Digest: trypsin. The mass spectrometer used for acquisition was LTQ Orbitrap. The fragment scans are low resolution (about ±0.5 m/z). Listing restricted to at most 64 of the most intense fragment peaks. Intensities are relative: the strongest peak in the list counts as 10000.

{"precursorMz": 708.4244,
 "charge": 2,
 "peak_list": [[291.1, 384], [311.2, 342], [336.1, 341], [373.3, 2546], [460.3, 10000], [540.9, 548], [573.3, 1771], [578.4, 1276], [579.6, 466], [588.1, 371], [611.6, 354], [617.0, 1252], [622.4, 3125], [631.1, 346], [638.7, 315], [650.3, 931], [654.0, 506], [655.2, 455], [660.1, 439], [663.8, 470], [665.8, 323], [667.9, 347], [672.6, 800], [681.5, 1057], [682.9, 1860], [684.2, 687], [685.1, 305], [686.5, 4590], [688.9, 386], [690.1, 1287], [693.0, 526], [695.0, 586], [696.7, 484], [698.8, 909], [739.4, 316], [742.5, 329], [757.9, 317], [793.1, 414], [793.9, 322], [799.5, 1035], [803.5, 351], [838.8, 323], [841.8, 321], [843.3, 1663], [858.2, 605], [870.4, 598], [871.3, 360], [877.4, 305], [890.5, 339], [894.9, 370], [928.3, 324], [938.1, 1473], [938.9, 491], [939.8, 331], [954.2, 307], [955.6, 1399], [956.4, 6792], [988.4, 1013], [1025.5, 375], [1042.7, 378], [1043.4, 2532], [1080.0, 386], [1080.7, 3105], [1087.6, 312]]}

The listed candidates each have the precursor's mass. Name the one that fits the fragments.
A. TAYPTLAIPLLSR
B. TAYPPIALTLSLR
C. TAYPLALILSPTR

The answer is C.

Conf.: secure, 99%
Ion assignments: b3+ 336.1, y3+ 373.3, y4+ 460.3, y5+ 573.3, b6+ 617.0, y11++ 622.4, y6+ 686.5, y7+ 799.5, b8+ 843.3, y8+ 870.4, y8+ 13C 871.3, b9+ 956.4, b10-H2O+ 1025.5, b10+ 1043.4, y10+ 1080.7